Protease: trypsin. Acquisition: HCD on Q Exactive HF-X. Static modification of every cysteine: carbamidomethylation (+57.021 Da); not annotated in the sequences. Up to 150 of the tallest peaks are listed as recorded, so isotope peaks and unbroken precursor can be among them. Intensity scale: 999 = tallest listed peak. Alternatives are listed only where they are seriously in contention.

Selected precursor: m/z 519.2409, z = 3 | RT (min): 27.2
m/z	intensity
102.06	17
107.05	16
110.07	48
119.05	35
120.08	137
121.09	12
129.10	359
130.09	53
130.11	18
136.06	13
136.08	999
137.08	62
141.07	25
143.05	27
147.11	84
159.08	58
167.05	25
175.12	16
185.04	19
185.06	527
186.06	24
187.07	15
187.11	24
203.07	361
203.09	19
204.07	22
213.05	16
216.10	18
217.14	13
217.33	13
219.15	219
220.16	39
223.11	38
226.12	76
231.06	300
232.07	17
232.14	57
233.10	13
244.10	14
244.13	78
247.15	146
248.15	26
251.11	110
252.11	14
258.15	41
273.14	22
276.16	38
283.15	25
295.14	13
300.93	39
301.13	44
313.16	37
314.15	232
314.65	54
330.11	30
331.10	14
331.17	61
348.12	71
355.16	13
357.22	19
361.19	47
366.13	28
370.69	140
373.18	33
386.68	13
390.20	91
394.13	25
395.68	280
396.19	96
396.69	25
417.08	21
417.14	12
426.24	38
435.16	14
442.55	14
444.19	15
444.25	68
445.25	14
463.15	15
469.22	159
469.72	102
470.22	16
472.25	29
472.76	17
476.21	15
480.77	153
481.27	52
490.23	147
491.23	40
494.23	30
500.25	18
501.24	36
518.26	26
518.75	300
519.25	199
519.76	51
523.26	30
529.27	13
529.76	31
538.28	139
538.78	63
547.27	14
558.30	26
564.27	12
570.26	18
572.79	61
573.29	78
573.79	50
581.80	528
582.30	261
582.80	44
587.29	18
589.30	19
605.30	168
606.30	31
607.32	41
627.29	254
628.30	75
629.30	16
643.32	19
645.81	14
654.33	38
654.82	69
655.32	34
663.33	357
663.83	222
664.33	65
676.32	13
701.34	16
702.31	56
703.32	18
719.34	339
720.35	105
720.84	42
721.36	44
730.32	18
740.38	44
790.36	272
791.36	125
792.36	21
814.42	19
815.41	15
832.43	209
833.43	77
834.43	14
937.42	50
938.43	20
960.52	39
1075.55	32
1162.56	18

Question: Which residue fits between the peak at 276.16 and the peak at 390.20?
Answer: The observed gap, 114.04, agrees with the residue mass of asparagine (N), 114.04.

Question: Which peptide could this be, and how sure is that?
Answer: DDYSDKINSQNEK
Estimated probability: 99%
Other contenders: none close

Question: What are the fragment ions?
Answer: [(102.06, "immonium E"), (129.10, "y1-H2O"), (130.09, "y1-NH3"), (130.11, "y1-H2O isotope"), (136.08, "immonium Y"), (137.08, "immonium Y isotope"), (147.11, "y1"), (203.07, "a2"), (204.07, "a2 isotope"), (213.05, "b2-H2O"), (216.10, "SQ internal"), (223.11, "YS-CO internal"), (231.06, "b2"), (232.07, "b2 isotope"), (233.10, "YS-H2O internal"), (244.13, "DK internal"), (251.11, "YS internal"), (252.11, "YS internal isotope"), (258.15, "y2-H2O"), (276.16, "y2"), (313.16, "SDK-H2O internal"), (331.17, "SDK internal"), (357.22, "DKI internal"), (366.13, "a3"), (373.18, "y3-NH3"), (390.20, "y3"), (394.13, "b3"), (442.55, "y11+++"), (444.19, "NSQN internal"), (444.25, "SDKI internal"), (445.25, "SDKI internal isotope"), (463.15, "b4-H2O"), (472.25, "y8-NH3++"), (472.76, "y8-NH3++ isotope"), (476.21, "b8++"), (480.77, "y8++"), (481.27, "y8++ isotope"), (494.23, "YSDK internal"), (500.25, "y4-H2O"), (501.24, "y4-NH3"), (529.27, "y9-H2O++"), (529.76, "y9-NH3++"), (538.28, "y9++"), (538.78, "y9++ isotope"), (572.79, "y10-H2O++"), (573.29, "y10-NH3++"), (573.79, "y10-NH3++ isotope"), (581.80, "y10++"), (582.30, "y10++ isotope"), (582.80, "y10++ 2nd isotope"), (587.29, "y5-H2O"), (605.30, "y5"), (606.30, "y5 isotope"), (654.33, "y11-H2O++"), (654.82, "y11-NH3++"), (655.32, "y11-NH3++ isotope"), (663.33, "y11++"), (663.83, "y11++ isotope"), (664.33, "y11++ 2nd isotope"), (701.34, "y6-H2O"), (702.31, "y6-NH3"), (703.32, "y6-NH3 isotope"), (719.34, "y6"), (720.35, "y6 isotope"), (720.84, "y12++"), (814.42, "y7-H2O"), (815.41, "y7-NH3"), (832.43, "y7"), (833.43, "y7 isotope"), (834.43, "y7 2nd isotope"), (960.52, "y8"), (1075.55, "y9")]